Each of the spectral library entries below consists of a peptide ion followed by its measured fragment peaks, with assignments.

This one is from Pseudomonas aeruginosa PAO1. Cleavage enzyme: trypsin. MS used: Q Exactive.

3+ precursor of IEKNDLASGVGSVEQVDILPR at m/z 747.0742
[272.172]=100 y2
[969.537]=94 y8
[613.367]=94 y5
[210.025]=84
[404.203]=69
[712.436]=68 y6
[840.499]=57 y7
[929.568]=54
[385.256]=48 y3
[687.380]=48
[498.341]=42 y4
[878.440]=41
[1212.659]=41 y11
[952.598]=39
[1251.674]=37
[240.098]=36
[214.155]=35
[311.135]=35
[928.540]=34
[786.447]=33
[178.053]=31
[949.508]=30
[691.413]=30
[544.346]=26
[869.443]=26
[453.737]=25
[1041.529]=25
[600.356]=24
[183.149]=23
[943.570]=22
[1235.681]=22
[906.470]=22
[382.171]=22
[807.404]=22
[1068.606]=20 y9
[991.519]=19
[1091.551]=19
[258.108]=19
[1155.642]=18 y10
[1093.623]=18
[243.133]=18 b2
[927.547]=17
[663.387]=17
[431.261]=16
[1153.588]=16 b12-H2O
[779.369]=15
[197.128]=15
[738.404]=15
[579.291]=15
[692.407]=15
[1220.591]=15
[175.119]=14 y1
[403.231]=14
[951.529]=14 y8-H2O
[215.139]=14 a2
[784.419]=14 b7
[626.841]=14
[871.454]=13 b8
[819.474]=13
[196.145]=13
[1027.546]=13 b10
[1234.677]=13
[1120.566]=12
[626.341]=12
Confidence: probable, 90%

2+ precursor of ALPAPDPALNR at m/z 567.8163
[570.335]=100 y5
[782.415]=70 y7
[391.711]=64 y7 2+
[169.097]=50 internal PA
[824.389]=46
[141.102]=42 internal PA-CO
[725.320]=36
[197.128]=28
[169.133]=27
[157.133]=26 a2
[211.144]=25
[475.756]=24 y9 2+
[86.097]=23 imm. L/I
[923.458]=23
[213.086]=23 internal PD
[232.140]=21
[285.671]=18 y5 2+
[950.504]=17 y9
[183.149]=16
[310.212]=13
[510.758]=12
[836.429]=11 y8-NH3
[853.451]=11 y8
[185.128]=11 b2
[624.274]=10
[282.181]=10 b3
[296.197]=10
[427.231]=9 y8 2+
[685.368]=7 y6
[1020.512]=7
[185.092]=6 internal PD-CO
[175.118]=5 y1
[129.102]=4
[200.103]=4
[381.174]=4 internal PAPD
[508.251]=4
[115.087]=4
[461.209]=4
[735.376]=4
[271.176]=4
[381.285]=4
[607.319]=3
[409.281]=3
[397.240]=3
[171.149]=3
[178.053]=2
[240.134]=2
[825.542]=2
[992.518]=1
[230.112]=1
[892.482]=1
[284.123]=1 internal APD
[126.055]=1
[210.026]=1
[558.302]=1
[473.281]=1 y4
[553.307]=1 y5-NH3
[158.092]=1 y1-NH3
[453.227]=1
[806.371]=1
[299.172]=1 internal ALN
[98.060]=1
[353.219]=1 b4
Confidence: confident, 99%

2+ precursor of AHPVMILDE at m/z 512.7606
[86.097]=100 imm. L/I
[210.025]=86
[263.087]=65 y2
[129.102]=60
[84.081]=59
[148.060]=55 y1
[536.265]=43 b5
[649.348]=40 b6
[732.424]=32
[209.103]=28 b2
[229.118]=28 internal LD
[72.081]=27 imm. V
[895.489]=26
[328.168]=25 internal PVM
[441.253]=23 internal PVMI
[245.076]=23 y2-H2O
[110.071]=22 imm. H
[697.441]=18
[130.050]=18 y1-H2O
[102.055]=16 imm. E
[405.226]=16 b4
[349.220]=14
[84.045]=13 imm. E-H2O
[201.124]=13 internal LD-CO
[175.119]=13
[731.424]=12
[136.076]=12
[185.056]=11
[199.181]=10 internal IL-CO
[762.429]=10 b7
[669.366]=9 internal PVMILD
[413.258]=9
[228.050]=9
[661.386]=9
[621.352]=8 a6
[197.129]=8 internal PV
[88.040]=8 imm. D
[192.076]=8
[178.054]=7
[217.082]=7
[543.278]=7
[101.108]=7
[207.113]=7
[658.387]=6
[104.053]=6 imm. M
[169.134]=6 internal PV-CO
[183.112]=6
[92.017]=6
[203.066]=6
[533.324]=6
[183.150]=6
[508.268]=6 a5
[420.874]=6
[660.383]=4
[134.993]=4
[235.107]=4
[532.326]=4
[263.111]=4
[487.296]=4
[390.720]=4
[223.154]=3
[245.130]=3 internal MI
[227.175]=3 internal IL
[147.112]=3
Confidence: confident, 99%

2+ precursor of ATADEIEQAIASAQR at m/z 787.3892
[713.403]=100
[973.504]=96 y9
[532.282]=55 y5
[716.404]=47 y7
[844.462]=43 y8
[461.250]=33 y4
[1086.585]=33 y10
[645.365]=32 y6
[210.025]=30
[175.119]=28 y1
[928.000]=24
[488.198]=21 b5
[848.958]=18
[316.115]=16 internal ADE
[136.075]=15
[185.129]=13 internal AI
[470.189]=9 b5-H2O
[1330.665]=9 y12
[173.092]=9 b2
[120.081]=9
[157.133]=9 internal AI-CO
[1088.572]=9
[325.017]=8
[929.418]=8 b9
[155.081]=8 b2-H2O
[963.510]=8
[288.119]=8 internal TAD
[226.119]=7 b3-H2O
[1215.637]=7 y11
[955.508]=7 y9-H2O
[956.485]=7 y9-NH3
[374.215]=7 y3
[359.156]=7 b4
[223.107]=7
[178.053]=7
[245.077]=6 internal DE
[254.149]=6
[1072.568]=6
[158.092]=6 y1-NH3
[884.480]=6
[399.153]=6
[514.269]=6 y5-H2O
[171.150]=6
[181.097]=6
[1401.700]=5 y13
[771.411]=5
[303.177]=4 y2
Confidence: probable, 90%